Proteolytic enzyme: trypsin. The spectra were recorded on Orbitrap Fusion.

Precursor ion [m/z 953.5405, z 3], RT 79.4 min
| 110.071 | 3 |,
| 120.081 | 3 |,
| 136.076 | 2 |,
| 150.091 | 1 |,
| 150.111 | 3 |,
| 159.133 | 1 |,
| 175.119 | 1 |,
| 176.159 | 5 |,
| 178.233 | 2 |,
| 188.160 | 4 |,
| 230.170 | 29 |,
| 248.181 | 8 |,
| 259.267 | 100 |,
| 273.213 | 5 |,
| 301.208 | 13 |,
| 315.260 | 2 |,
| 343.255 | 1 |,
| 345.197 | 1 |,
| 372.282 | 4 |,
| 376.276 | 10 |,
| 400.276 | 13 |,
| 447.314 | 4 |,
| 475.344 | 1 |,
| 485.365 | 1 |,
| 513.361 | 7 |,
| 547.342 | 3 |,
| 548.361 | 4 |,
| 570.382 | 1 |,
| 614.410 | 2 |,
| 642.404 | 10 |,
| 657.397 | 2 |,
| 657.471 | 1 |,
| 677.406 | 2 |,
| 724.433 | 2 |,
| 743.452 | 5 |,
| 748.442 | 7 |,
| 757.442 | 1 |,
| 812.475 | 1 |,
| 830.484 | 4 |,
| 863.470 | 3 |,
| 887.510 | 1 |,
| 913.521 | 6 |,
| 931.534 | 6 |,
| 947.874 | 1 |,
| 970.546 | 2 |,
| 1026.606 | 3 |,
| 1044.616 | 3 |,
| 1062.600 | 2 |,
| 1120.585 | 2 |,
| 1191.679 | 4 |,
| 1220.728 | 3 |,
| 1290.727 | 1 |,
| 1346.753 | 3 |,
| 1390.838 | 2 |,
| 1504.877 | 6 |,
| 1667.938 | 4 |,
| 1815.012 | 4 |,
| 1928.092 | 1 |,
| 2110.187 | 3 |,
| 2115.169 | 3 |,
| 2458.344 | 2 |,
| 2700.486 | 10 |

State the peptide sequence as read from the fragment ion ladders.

The 3+ precursor at m/z 953.5405 corresponds to a neutral mass of 2857.600 Da.

y ladder, starting at 19.018 for water plus a proton, read from the C-terminus:
y1 376.276: +357.258 = K(+229.16)
y2 447.314: +71.038 = A
y3 548.361: +101.047 = T
y4 677.406: +129.045 = E
y5 748.442: +71.036 = A
y6 863.470: +115.028 = D
y7 1220.728: +357.258 = K(+229.16)
y9 1390.838: +170.110 = possibly A + V, or G + L/I (order not shown)
y ion 1504.877: +114.039 = tentatively N, or G + G
y ion 1667.938: +163.061 = Y
y ion 1815.012: +147.074 = F
y ion 1928.092: +113.080 = L/I
Going from the last y ion to the whole peptide (MH+): 930.51 = residues not identified by this step

The b ladder begins at 1.007 (a proton) and is read from the N-terminus:
b1 301.208: +300.201 = A with the terminal +229.16
b2 400.276: +99.068 = V
b3 513.361: +113.085 = L/I
b4 642.404: +129.043 = E
b5 743.452: +101.048 = T
b6 830.484: +87.032 = S
b7 931.534: +101.050 = T
b8 1044.616: +113.082 = L/I
b9 1191.679: +147.063 = F

Partial sequence: [TMT6plex]-AVLETSTLFY<114.039><170.110>K[TMT6plex]DAETAK[TMT6plex]. L stands for leucine or isoleucine, which have the same mass.

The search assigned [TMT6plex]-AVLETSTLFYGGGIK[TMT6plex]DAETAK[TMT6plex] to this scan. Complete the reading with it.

GG weighs 114.043, for the gap of 114.039.
GI weighs 170.106, for the gap of 170.110.
Calculated mass 2857.605 Da; observed 2857.600 Da.

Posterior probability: 99%
Fragment ions: immonium F = 120.081 | immonium Y = 136.076 | intact tag = 230.170 | a1 = 273.213 | b1 = 301.208 | a2 = 372.282 | y1 = 376.276 | b2 = 400.276 | y2 = 447.314 | a3 = 485.365 | b3 = 513.361 | y3 = 548.361 | a4 = 614.410 | b4 = 642.404 | y4 = 677.406 | y10 2+ = 724.433 | b5 = 743.452 | y5 = 748.442 | b6-H2O = 812.475 | b6 = 830.484 | y6 = 863.470 | b7-H2O = 913.521 | b7 = 931.534 | p-NH3 3+ = 947.874 | b8-H2O = 1026.606 | b8 = 1044.616 | b9 = 1191.679 | y7 = 1220.728 | y9 = 1390.838 | y11 = 1504.877 | y12 = 1667.938 | y13 = 1815.012 | y14 = 1928.092